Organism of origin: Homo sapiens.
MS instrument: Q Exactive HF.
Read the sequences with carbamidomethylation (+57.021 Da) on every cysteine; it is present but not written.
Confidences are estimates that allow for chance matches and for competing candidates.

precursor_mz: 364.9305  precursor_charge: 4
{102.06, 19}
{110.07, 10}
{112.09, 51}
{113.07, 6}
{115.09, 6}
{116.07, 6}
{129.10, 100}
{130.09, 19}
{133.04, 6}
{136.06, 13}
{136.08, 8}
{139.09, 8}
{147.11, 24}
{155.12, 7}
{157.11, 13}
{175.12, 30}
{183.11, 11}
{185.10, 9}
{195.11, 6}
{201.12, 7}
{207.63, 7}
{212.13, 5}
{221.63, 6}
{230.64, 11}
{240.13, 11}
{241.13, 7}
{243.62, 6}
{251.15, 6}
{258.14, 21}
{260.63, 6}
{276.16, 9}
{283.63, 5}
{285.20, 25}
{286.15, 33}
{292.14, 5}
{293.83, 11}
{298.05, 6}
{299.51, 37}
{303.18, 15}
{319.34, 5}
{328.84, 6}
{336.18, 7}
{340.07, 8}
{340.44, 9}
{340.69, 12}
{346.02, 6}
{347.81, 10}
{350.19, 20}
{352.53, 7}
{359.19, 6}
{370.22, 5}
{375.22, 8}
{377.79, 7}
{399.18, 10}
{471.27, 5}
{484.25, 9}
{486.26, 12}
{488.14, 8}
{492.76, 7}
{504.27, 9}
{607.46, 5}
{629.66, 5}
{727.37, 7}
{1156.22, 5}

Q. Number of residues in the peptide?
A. It contains 11 residues.

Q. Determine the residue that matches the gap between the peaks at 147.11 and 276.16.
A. The step is 129.05; glutamate (E) has residue mass 129.04 and matches it.

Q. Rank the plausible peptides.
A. RKS[Phospho]NCVKEVEK
Confidence: almost certain, 99%

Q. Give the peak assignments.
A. y(1)+ = 147.11 | y(2)+ = 276.16 | y(3)+ = 375.22 | y(4)+ = 504.27 | b(2)+ = 285.20 | b(4)++ = 283.63 | y(1)-H2O+ = 129.10 | y(1)-NH3+ = 130.09 | y(2)-H2O+ = 258.14 | y(4)-H2O+ = 486.26 | b(6)-H3PO4+ = 727.37 | b(8)-H3PO4++ = 492.76 | precursor-H3PO4++++ = 340.44 | immonium E = 102.06 | immonium R-NH3 = 112.09 | immonium C(cam) = 133.04 | precursor-H3PO4++++ M+1 = 340.69

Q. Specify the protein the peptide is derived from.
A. Kinesin-like protein KIF2A (KIF2A, O00139), residues 155 to 165.

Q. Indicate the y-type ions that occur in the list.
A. y1, y2, y3 and y4.

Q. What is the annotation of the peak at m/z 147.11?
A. At m/z 147.11 the ion is y(1)+, which denotes the last residue (K), charge 1+.